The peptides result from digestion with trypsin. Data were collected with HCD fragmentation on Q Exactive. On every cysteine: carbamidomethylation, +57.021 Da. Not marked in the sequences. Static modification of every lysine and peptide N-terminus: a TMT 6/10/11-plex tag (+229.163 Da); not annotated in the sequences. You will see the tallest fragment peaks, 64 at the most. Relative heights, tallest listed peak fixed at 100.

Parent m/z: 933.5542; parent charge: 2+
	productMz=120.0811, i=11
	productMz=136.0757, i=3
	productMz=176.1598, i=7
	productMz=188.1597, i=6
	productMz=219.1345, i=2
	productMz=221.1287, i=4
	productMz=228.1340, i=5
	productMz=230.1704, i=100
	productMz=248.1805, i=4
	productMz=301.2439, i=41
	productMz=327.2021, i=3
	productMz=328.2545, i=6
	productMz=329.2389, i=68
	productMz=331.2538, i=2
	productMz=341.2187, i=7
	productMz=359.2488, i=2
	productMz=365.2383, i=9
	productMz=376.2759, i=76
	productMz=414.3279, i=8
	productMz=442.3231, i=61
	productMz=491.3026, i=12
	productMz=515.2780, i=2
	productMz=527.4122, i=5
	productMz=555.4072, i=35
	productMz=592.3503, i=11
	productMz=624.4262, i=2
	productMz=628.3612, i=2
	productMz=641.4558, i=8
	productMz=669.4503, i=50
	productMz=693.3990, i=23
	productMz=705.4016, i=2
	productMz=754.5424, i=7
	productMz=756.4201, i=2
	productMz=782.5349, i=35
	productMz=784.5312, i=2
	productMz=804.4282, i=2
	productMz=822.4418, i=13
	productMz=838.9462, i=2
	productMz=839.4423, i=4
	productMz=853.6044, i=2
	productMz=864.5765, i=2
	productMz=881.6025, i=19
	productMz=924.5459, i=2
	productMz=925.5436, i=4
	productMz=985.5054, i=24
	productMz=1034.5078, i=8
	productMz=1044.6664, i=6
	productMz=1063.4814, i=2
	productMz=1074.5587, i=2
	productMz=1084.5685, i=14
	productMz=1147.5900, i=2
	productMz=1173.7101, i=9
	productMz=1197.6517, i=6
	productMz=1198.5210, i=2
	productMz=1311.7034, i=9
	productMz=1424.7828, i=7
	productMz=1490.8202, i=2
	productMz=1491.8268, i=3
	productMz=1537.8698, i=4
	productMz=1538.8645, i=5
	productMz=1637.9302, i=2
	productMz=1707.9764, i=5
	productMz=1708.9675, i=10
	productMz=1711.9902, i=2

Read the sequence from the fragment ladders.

Given a precursor m/z of 933.5542 and a charge of 2+, the neutral mass equals 1865.094 Da.

y ladder as read from the C-terminus, with water plus a proton (19.018) as the base:
y1 376.2759: +357.2581 = K(+229.16)
y2 491.3026: +115.0267 = D
y3 592.3503: +101.0477 = T
y4 693.3990: +101.0487 = T
y5 822.4418: +129.0428 = E
y6 985.5054: +163.0636 = Y
y7 1084.5685: +99.0631 = V
y8 1197.6517: +113.0832 = L/I
y9 1311.7034: +114.0517 = N
y10 1424.7828: +113.0794 = L/I
y11 1537.8698: +113.0870 = L/I
Last y ion to MH+: 328.23 = V with the terminal +229.16

Here is the b series, read from the N-terminus and starting from a proton (1.007):
b1 329.2389: +328.2316 = V with the terminal +229.16
b2 442.3231: +113.0842 = L/I
b3 555.4072: +113.0841 = L/I
b4 669.4503: +114.0431 = N
b5 782.5349: +113.0846 = L/I
b6 881.6025: +99.0676 = V
b7 1044.6664: +163.0639 = Y
b8 1173.7101: +129.0437 = E
b? 1490.8202: +317.1101 = perhaps M + W (order unknown)
How far from the last b ion to MH+ minus water? 357.27 = K(+229.16)

This spectrum was matched to VLLNLVYETTDK, which has a computed mass of 1865.092 Da. Note that the steps do not separate L from I.

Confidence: 99%
Interpreted peaks:
mz,ion
136.0757,imm. Y
228.1340,LN internal
230.1704,cleaved tag
301.2439,a1
327.2021,NLV internal
329.2389,b1
341.2187,LLN internal
359.2488,y1-NH3
376.2759,y1
414.3279,a2
442.3231,b2
491.3026,y2
527.4122,a3
555.4072,b3
592.3503,y3
641.4558,a4
669.4503,b4
693.3990,y4
754.5424,a5
782.5349,b5
804.4282,y5-H2O
822.4418,y5
853.6044,a6
864.5765,b6-NH3
881.6025,b6
924.5459,prec-H2O++
985.5054,y6
1044.6664,b7
1084.5685,y7
1173.7101,b8
1197.6517,y8
1311.7034,y9
1424.7828,y10
1490.8202,b11
1537.8698,y11
1538.8645,y11 isotope